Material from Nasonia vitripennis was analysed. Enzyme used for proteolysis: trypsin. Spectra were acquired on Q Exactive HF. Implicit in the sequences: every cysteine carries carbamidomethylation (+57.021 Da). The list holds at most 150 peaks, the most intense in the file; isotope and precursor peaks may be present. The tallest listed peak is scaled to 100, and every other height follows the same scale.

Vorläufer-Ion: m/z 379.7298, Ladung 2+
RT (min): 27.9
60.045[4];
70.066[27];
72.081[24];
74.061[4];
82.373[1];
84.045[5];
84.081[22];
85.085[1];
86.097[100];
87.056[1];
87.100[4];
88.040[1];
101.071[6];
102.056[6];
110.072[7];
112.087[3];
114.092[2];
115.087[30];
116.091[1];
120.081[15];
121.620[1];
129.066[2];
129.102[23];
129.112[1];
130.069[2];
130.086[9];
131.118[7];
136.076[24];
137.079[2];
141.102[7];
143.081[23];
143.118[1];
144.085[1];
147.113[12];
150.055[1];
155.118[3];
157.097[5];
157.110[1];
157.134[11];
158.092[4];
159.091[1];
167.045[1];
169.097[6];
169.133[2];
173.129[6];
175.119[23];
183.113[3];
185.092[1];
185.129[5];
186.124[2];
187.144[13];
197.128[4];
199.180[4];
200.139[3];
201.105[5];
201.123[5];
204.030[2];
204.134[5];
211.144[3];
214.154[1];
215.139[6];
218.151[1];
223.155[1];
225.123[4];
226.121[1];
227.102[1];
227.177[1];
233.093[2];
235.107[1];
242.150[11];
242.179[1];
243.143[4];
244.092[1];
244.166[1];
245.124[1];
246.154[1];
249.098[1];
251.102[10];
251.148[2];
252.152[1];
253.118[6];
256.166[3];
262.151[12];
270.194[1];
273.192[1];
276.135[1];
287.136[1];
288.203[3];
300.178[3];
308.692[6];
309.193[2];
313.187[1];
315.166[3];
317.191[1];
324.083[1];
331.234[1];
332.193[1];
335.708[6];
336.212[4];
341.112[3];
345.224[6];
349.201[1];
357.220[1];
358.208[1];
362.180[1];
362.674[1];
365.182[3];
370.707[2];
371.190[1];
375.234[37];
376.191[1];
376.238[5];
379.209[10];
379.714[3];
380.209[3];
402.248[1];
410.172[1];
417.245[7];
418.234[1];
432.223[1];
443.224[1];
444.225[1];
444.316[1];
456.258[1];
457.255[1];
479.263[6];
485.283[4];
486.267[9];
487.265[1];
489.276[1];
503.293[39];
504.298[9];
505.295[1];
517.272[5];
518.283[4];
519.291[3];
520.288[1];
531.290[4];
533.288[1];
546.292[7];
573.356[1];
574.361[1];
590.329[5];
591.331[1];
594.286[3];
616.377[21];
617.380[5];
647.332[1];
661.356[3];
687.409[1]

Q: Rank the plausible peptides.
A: AALQLSR [0.99]

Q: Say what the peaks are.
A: S immonium (60.045) | Q-NH3 immonium (84.045) | L/I immonium (86.097) | L/I immonium 13C (87.100) | Q immonium (101.071) | R-NH3 immonium (112.087) | a2 (115.087) | a2 13C (116.091) | R immonium (129.112) | b2 (143.081) | b2 13C (144.085) | y1-H2O (157.110) | int(AL-CO) (157.134) | y1-NH3 (158.092) | int(LS-CO) (173.129) | y1 (175.119) | int(LS-H2O) (183.113) | int(AL) (185.129) | int(LS) (201.123) | int(LQ-CO) (214.154) | int(LQ) (242.150) | y4-H2O(2+) (243.143) | y2-NH3 (245.124) | b3 (256.166) | y2 (262.151) | y5-NH3(2+) (300.178) | y5(2+) (308.692) | y5(2+) 13C (309.193) | int(ALQ) (313.187) | y3-H2O (357.220) | y3-NH3 (358.208) | y3 (375.234) | y3 13C (376.238) | y4-H2O (485.283) | y4-NH3 (486.267) | y4 (503.293) | y4 13C (504.298) | y5 (616.377) | y5 13C (617.380) | y6 (687.409)

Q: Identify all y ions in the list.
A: y1, y2, y3, y4, y5 and y6.